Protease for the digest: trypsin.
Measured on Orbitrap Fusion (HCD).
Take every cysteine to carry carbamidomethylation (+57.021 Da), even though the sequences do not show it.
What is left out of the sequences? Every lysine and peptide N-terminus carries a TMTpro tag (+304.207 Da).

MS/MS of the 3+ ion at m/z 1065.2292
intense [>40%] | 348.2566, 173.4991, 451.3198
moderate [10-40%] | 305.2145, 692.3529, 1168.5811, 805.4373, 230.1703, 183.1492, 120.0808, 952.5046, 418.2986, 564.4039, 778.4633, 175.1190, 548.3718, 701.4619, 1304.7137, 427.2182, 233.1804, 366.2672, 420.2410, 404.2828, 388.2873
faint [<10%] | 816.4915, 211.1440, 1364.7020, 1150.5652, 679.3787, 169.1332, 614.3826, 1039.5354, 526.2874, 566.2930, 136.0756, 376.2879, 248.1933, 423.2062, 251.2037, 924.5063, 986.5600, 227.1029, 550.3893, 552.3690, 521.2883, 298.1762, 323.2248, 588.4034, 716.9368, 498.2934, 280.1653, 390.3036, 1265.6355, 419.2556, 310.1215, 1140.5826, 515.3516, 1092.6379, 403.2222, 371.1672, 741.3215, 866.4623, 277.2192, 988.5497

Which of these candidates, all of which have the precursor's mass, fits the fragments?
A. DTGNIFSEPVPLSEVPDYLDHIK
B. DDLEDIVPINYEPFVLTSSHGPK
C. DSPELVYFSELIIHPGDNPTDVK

Option A. b and y ions that find a matching peak: 15 for A, 3 for B and 5 for C.

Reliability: 0.99
What each peak is:
mz,ion
120.0808,imm(F)
136.0756,imm(Y)
280.1653,internal PLS-H2O
298.1762,internal PLS
305.2145,tag ion
420.2410,b1
427.2182,internal PLSE
451.3198,y1
521.2883,b2
526.2874,internal PLSEV
564.4039,y2
692.3529,b4
701.4619,y3
741.3215,internal PDYLDH
805.4373,b5
816.4915,y4
924.5063,a6
952.5046,b6
1039.5354,b7
1092.6379,y6
1140.5826,a8
1150.5652,b8-H2O
1168.5811,b8
1265.6355,b9
1304.7137,y8
1364.7020,b10